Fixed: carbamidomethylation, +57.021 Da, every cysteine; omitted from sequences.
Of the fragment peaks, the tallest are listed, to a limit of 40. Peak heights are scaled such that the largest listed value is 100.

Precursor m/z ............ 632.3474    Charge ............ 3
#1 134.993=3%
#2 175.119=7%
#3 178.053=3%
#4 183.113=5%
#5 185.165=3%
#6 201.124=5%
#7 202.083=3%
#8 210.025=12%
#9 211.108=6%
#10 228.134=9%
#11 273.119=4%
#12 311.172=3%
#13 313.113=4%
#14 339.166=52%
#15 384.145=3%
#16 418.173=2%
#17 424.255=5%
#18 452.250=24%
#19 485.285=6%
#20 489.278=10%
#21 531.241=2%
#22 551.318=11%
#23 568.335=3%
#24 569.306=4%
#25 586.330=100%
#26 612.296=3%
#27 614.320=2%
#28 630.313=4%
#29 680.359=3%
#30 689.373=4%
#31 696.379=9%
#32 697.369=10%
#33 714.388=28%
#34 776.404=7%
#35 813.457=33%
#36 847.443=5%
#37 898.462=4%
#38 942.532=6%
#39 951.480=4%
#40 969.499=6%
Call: AKVAD[+14.0157]AEAGAAIPELEGIR
Certainty: very weak, 25%
Also possible: AKVADAE[+14.0157]AGAAIPELEGIR (very weak, 5%); AK[+14.0157]VADAEAGAAIPELEGIR (very weak, 5%)
These differ only in where the modification sits.
Observed mass: 1894.020 Da
Fragment ions, taking the likeliest candidate: y1 (175.119) | b2-NH3 (183.113) | y7 (813.457) | b10 (898.462) | b11-H2O (951.480) | b11 (969.499)

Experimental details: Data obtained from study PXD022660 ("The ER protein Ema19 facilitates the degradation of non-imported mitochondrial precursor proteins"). Species listed for the study: Chlamydomonas reinhardtii and Saccharomyces cerevisiae. Sample details: material: cell lysate; medium: full medium with 2% glucose; extract: GFP-Trap co-immunoprecipitation, on-bead tryptic digest. Peptides were produced with trypsin as the protease. Mass spectrometer: Q Exactive HF. Processing: isotope clusters collapsed and converted to charge 1; other peaks left as measured.